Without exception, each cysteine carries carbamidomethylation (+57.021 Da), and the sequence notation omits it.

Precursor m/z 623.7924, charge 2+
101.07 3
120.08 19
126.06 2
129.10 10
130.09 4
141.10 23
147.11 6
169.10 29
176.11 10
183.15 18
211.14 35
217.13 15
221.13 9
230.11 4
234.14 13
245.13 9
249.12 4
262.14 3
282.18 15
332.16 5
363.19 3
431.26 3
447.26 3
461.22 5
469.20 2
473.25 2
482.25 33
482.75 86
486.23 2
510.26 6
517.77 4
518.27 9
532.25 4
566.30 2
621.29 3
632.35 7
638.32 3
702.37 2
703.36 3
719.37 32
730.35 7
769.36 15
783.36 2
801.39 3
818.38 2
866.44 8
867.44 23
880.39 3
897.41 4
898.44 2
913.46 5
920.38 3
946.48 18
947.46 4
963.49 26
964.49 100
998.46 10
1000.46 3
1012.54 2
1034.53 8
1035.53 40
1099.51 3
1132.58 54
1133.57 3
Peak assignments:
147.11  y1
262.14  y2
363.19  y3
510.26  y4
638.32  y5
769.36  y6
897.41  y7
998.46  y8
1099.51  y9
249.12  b2
129.10  y1-18
130.09  y1-17
621.29  y5-17
880.39  y7-17
332.16  b3-18
221.13  a2
101.07  immonium Q
120.08  immonium F
Match: FTTQMQFTDK (0.90)
Mods: none; Calculated mass: 1245.5700 Da; Matched intensity: 14%; Bond coverage: 9 of 9; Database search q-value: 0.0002; Source protein: Dynein heavy chain at 16F (Dhc16F, Q9VWZ3); Measured neutral mass: 1245.570 Da; Order taken from the database: none
Probably co-isolated: IPAPFSGQNVSK/2 at m/z 622.84, with b2 211.14, y2 234.14, b3 282.18, y4 447.26, y7 719.37, y8 866.44, y9 963.49, y10 1034.53

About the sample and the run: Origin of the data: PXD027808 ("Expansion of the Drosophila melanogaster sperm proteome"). This sample is of Drosophila melanogaster origin. Sample details: strain: w1118; material: sperm from seminal vesicles; time: 7 days old; medium: cornmeal medium. Proteolysis was carried out with trypsin. Acquired on Q Exactive.